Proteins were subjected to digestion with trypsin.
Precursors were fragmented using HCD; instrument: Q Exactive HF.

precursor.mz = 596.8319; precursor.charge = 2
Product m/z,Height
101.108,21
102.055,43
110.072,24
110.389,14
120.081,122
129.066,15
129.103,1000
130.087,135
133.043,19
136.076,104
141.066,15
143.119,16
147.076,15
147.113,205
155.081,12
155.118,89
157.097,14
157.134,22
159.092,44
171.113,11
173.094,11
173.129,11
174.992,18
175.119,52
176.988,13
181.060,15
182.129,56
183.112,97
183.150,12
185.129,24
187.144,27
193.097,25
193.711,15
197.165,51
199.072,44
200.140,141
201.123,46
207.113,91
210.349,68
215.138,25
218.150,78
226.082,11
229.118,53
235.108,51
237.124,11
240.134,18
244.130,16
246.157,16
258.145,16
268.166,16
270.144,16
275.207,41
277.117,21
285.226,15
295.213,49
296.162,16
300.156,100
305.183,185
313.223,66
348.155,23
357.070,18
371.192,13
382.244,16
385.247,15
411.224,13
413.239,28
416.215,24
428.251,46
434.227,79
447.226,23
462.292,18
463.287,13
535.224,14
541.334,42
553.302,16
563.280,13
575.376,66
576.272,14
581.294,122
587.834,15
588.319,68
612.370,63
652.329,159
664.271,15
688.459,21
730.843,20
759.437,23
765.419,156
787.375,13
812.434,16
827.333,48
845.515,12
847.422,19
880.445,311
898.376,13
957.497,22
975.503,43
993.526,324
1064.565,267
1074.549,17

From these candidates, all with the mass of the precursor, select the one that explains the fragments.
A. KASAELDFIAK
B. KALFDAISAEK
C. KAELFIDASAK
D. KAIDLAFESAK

D = KAIDLAFESAK. b and y ions that find a matching peak: 7 for A, 8 for B, 7 for C and 17 for D.

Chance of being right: 99%
Fragment assignments:
a1+: 101.108
imm(E): 102.055
imm(F): 120.081
y1-H2O+: 129.103
y1-NH3+: 130.087
y1+: 147.113
internal-AI-CO: 157.134
b2-H2O+: 182.129
b2-NH3+: 183.112
internal-AI: 185.129
b2+: 200.140
y2-NH3+: 201.123
y2+: 218.150
internal-ID: 229.118
internal-FE: 277.117
a3+: 285.226
b3-H2O+: 295.213
internal-AID: 300.156
y3+: 305.183
b3+: 313.223
internal-AFE: 348.155
b4-NH3+: 411.224
internal-AIDL: 413.239
y4-H2O+: 416.215
b4+: 428.251
y4+: 434.227
internal-DLAF: 447.226
b5+: 541.334
y5-H2O+: 563.280
y5+: 581.294
precursor-H2O++: 587.834
precursor-NH3++: 588.319
b6+: 612.370
y6+: 652.329
b7+: 759.437
y7+: 765.419
y8+: 880.445
b9-H2O+: 957.497
b9+: 975.503
y9+: 993.526
y10+: 1064.565